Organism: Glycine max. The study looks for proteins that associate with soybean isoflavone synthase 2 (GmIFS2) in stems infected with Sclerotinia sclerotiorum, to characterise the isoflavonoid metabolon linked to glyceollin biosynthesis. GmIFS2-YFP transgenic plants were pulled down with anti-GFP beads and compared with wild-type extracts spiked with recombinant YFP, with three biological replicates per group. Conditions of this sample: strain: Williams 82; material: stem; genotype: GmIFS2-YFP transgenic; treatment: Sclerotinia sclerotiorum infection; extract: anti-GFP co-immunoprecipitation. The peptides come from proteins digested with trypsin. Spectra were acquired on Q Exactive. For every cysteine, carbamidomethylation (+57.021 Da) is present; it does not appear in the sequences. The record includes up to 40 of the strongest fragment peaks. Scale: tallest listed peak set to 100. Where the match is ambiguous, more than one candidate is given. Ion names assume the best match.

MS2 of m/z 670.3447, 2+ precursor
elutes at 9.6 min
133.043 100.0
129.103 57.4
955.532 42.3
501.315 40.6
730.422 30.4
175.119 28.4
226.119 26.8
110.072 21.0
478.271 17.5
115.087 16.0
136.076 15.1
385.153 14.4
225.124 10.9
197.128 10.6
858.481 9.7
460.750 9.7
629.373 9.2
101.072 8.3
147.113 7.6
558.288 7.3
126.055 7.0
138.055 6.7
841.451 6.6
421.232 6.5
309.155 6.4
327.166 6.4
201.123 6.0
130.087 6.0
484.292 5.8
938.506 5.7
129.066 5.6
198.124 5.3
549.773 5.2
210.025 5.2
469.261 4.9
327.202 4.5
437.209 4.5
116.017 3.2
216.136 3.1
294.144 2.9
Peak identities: 175.119 = y(1); 501.315 = y(4); 629.373 = y(5); 730.422 = y(6); 858.481 = y(7); 955.532 = y(8); 478.271 = y(8)++; 558.288 = y(9)++; 225.124 = b(2); 385.153 = b(3); 484.292 = y(4)-NH3; 841.451 = y(7)-NH3; 421.232 = y(7)-NH3++; 938.506 = y(8)-NH3; 469.261 = y(8)-H2O++; 549.773 = y(9)-NH3++; 197.128 = a(2); 198.124 = int. PQ-CO; 226.119 = int. PQ; 309.155 = int. PQT-H2O; 327.166 = int. PQT; 327.202 = int. PTK; 101.072 = imm Q; 133.043 = imm C(cam)
Best match: (-17.03)-QICPQTQPTKR - firm
Modified residues: cyclisation to pyroglutamate on the N-terminus; Elemental formula: C56H94N18O18S; Monoisotopic mass: 1338.6714 Da; Precursor error: +2.6 ppm; Bond coverage: 7 of 10; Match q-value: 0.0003